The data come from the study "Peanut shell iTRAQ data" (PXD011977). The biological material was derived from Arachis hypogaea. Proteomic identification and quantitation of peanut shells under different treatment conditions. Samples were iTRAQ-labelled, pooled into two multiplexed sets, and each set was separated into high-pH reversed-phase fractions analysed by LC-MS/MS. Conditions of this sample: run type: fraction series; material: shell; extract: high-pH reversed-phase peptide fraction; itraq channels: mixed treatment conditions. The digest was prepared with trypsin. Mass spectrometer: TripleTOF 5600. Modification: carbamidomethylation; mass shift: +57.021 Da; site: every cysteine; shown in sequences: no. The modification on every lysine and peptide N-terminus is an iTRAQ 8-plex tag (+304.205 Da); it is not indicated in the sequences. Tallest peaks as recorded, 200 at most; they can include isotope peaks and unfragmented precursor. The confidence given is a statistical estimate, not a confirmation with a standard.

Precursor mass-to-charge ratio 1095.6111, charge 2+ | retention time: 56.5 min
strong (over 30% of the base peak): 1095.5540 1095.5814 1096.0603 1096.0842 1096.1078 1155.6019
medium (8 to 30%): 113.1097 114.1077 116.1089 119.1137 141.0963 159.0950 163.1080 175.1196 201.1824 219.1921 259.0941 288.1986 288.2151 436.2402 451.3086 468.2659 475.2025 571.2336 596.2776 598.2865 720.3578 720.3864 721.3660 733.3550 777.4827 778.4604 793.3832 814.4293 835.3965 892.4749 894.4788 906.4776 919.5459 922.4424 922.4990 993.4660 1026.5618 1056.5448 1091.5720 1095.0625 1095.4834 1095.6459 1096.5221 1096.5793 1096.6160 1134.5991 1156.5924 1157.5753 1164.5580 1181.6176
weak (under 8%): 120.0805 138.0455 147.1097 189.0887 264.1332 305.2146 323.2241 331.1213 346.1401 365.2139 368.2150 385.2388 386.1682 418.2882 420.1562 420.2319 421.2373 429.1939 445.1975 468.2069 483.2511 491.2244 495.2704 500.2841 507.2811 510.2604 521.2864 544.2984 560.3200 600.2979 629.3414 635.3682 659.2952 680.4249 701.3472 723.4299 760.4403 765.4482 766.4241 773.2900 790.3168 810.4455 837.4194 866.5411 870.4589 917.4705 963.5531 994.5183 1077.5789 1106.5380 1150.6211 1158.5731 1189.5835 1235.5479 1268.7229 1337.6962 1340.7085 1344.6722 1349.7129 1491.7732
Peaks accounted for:
reporter 113.11
reporter 114.11
reporter 116.11
reporter 119.11
y1 175.12
y2 288.20
b1 436.24
y4-NH3 483.25
y4 500.28
b2 507.28
y6 701.35
y7 814.43
b6 922.44
y9 1056.54
precursor++ 1095.58
precursor++ isotope 1096.08
precursor++ 2nd isotope 1096.58
b8 1134.60
y10 1155.60
y11 1268.72
Best match: MASAEQLVLELSNPDLR
Certainty: probable
Modifications: only the fixed ones
Calculated monoisotopic mass: 2189.1669 Da
Backbone bonds with an ion: 10 of 16
Neutral mass: 2189.208 Da
Residues whose order the peaks leave open: S3-Q6, L9-E10, S12-N13, P14-D15